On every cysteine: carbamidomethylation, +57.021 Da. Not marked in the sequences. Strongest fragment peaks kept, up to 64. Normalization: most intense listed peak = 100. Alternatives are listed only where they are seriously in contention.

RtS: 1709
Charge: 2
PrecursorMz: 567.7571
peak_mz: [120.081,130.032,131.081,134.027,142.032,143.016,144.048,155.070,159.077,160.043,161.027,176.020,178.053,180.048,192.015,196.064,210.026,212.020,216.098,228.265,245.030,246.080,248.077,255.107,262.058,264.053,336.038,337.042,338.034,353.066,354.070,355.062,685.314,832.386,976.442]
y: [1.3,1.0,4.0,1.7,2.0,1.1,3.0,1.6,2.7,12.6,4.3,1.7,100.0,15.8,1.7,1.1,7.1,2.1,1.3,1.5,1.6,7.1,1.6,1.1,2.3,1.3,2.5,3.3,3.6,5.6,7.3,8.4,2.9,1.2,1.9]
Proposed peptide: SAGSFGGSSYSK 80%
Neutral mass: 1133.500 Da
Peak annotations:
* 120.081 = Imm-F
* 131.081 = a2
* 159.077 = b2
* 216.098 = b3
* 685.314 = y7
* 832.386 = y8
* 976.442 = y10

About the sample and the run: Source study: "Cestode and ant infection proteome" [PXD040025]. Source organism: Temnothorax nylanderi. The protein sample was treated with trypsin for digestion. Which instrument and fragmentation? Q Exactive HF and HCD.